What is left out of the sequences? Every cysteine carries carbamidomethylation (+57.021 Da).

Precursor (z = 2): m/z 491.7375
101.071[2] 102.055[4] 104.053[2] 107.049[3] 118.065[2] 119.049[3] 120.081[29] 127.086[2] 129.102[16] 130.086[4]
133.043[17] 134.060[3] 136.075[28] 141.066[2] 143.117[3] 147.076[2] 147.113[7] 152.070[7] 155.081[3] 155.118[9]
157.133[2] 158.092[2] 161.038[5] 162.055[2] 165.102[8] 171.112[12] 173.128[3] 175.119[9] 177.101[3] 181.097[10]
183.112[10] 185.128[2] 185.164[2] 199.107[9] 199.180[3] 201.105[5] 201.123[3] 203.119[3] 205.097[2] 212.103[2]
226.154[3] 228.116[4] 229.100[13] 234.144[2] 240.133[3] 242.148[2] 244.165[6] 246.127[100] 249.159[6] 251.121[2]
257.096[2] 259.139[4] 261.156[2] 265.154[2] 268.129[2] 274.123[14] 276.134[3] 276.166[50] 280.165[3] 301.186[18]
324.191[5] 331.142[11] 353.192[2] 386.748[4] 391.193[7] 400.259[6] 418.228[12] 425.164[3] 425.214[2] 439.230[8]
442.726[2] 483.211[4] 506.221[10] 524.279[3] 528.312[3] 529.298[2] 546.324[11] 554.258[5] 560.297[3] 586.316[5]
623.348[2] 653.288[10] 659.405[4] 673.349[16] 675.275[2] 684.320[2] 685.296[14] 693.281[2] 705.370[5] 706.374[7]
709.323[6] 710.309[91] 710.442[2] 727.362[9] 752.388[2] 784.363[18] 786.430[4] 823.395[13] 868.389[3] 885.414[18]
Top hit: PTVMDYTR
Conf.: 99%
Modified residues: none
Formula: C42H67N11O14S
Bond coverage: 7 of 7
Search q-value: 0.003
Order taken from the database: none
Matched peaks: y2 = 276.17, Imm-Y = 136.08, y6 = 784.36, y7 = 885.41, y5 = 685.30, a2 = 171.11, b2-H2O = 181.10, y1 = 175.12, b2 = 199.11, y3 = 439.23, y4 = 554.26, y2-NH3 = 259.14, y7-NH3 = 868.39, b3-H2O = 280.17, Imm-M = 104.05, y1-NH3 = 158.09

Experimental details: The sample was obtained from Marchantia polymorpha. Sample details: run type: fraction series; material: thallus with rhizoids; pooled conditions: Tak-1, Tak-2, Mpfer-1, Mpmri-1; extract: strong cation exchange fractionation; fraction: SCX fraction 7. For digestion, trypsin was used. Precursors were fragmented using HCD; instrument: Q Exactive Plus.